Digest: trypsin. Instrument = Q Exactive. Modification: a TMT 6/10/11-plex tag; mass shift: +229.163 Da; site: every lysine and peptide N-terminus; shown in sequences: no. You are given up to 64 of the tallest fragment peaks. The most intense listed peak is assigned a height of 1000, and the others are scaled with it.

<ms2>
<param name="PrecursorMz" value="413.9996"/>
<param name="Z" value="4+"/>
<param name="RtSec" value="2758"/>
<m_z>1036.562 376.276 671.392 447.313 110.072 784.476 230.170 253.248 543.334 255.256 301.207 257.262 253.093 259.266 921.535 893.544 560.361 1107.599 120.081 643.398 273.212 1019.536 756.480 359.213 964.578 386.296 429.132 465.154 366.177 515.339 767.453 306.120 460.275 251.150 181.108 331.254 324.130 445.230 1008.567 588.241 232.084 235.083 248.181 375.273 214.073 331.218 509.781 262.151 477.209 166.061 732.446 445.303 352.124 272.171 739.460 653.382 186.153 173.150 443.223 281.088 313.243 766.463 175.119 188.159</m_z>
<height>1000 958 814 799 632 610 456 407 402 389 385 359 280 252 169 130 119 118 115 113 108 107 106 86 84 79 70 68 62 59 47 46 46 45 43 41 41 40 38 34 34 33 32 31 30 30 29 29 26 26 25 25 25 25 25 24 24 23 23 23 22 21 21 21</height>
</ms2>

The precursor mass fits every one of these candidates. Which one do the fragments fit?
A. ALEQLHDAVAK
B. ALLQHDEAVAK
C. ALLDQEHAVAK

Option A, ALEQLHDAVAK. Per candidate, the matched b and y ions number 10 for A, 5 for B and 5 for C.

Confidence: 0.99
Peak annotations: 376.276 -> y1 +K, 447.313 -> y2 +A, 732.446 -> y5 +DAV, 301.207 -> b1 +A, 543.334 -> b3 +LE, 671.392 -> b4 +Q, 784.476 -> b5 +L, 921.535 -> b6 +H, 1036.562 -> b7 +D, 1107.599 -> b8 +A, 964.578 -> y7-H2O, 653.382 -> b4-H2O, 766.463 -> b5-H2O, 767.453 -> b5-NH3, 1019.536 -> b7-NH3, 509.781 -> b7-H2O 2+, 273.212 -> a1, 386.296 -> a2, 515.339 -> a3, 643.398 -> a4, 756.480 -> a5, 893.544 -> a6, 1008.567 -> a7, 251.150 -> LH internal, 253.093 -> HD internal, 324.130 -> HDA internal, 366.177 -> LHD internal, 110.072 -> imm(H), 230.170 -> intact tag